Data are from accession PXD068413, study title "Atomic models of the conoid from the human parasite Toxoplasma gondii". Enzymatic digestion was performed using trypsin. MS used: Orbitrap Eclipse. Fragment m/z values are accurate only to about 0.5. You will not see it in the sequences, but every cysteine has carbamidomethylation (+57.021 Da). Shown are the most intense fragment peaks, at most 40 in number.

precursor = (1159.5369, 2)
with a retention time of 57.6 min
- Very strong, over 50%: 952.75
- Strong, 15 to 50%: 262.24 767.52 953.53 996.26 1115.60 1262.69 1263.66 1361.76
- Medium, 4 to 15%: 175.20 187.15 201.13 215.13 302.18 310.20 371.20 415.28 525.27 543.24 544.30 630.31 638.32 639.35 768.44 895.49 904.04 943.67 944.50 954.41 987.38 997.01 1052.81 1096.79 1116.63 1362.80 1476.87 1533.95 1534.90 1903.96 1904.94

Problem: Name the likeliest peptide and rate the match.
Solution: LTISPSGEGDVFYGKECTDSR (prob. 0.99)

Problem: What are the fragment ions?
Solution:
- y1, 175.20
- a2, 187.15
- b2, 215.13
- y2, 262.24
- b3-H2O, 310.20
- b4, 415.28
- y5, 638.32
- y5 isotope, 639.35
- y6 or b8-H2O, 767.52
- y7, 895.49
- y16++, 904.04
- y17-H2O++, 943.67
- y17++ or y8, 952.75
- y18++, 996.26
- y19++, 1052.81
- y9, 1115.60
- y9 isotope, 1116.63
- y10, 1262.69
- y10 isotope, 1263.66
- y11, 1361.76
- y11 isotope, 1362.80
- y12, 1476.87
- y13 or b15-H2O, 1533.95
- y17, 1903.96
- y17 isotope, 1904.94